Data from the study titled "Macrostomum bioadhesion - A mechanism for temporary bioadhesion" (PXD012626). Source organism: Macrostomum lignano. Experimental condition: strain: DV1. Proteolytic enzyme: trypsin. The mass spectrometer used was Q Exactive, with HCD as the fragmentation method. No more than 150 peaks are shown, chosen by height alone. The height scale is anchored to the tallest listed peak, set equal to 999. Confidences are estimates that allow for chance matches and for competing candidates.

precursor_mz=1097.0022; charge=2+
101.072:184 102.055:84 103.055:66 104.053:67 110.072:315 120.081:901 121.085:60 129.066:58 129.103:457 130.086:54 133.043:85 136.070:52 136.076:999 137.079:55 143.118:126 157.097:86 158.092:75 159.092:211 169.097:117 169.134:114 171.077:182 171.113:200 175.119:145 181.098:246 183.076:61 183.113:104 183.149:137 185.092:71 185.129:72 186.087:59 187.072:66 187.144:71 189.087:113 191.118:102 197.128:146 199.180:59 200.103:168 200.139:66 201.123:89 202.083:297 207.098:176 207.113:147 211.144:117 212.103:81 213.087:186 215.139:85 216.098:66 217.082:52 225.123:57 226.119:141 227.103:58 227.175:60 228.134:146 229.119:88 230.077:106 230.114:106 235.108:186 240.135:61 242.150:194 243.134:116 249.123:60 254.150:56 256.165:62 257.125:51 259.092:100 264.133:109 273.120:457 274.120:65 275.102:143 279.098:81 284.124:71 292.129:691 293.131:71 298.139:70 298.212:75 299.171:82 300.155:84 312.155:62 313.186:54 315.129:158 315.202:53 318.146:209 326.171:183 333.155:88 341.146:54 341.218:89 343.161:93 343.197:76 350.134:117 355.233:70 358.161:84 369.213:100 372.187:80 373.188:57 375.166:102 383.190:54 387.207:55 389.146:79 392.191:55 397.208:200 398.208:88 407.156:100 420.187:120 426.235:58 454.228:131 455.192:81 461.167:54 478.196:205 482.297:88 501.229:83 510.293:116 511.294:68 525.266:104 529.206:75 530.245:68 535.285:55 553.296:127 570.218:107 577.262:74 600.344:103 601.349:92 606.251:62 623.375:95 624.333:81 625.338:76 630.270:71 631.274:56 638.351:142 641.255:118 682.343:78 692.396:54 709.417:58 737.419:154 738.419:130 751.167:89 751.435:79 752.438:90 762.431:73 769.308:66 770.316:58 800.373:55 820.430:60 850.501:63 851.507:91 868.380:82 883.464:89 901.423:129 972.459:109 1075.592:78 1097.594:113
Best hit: YQYDAQVATGIEEVSNAFST
Match probability: 75%
Alternative assignments: another sequence or form (25%)
Ions assigned:
immonium Q	101.072
y1-H2O	102.055
immonium F	120.081
immonium F M+1	121.085
immonium Y	136.076
immonium Y M+1	137.079
y2-H2O	189.087
y2	207.098
int. ATG-H2O	212.103
int. ATG	230.114
a2	264.133
int. SNA	273.120
int. SNA M+1	274.120
b2-NH3	275.102
b2	292.129
b2 M+1	293.131
int. AQV	299.171
int. GIE	300.155
int. DAQ	315.129
int. NAF	333.155
int. ATGI	343.197
int. YDA	350.134
int. EEV	358.161
int. VSNA	372.187
int. QYD	407.156
int. SNAF	420.187
b3	455.192
int. QYDA	478.196
b4	570.218
b5	641.255
b6	769.308
b6 M+1	770.316
b7	868.380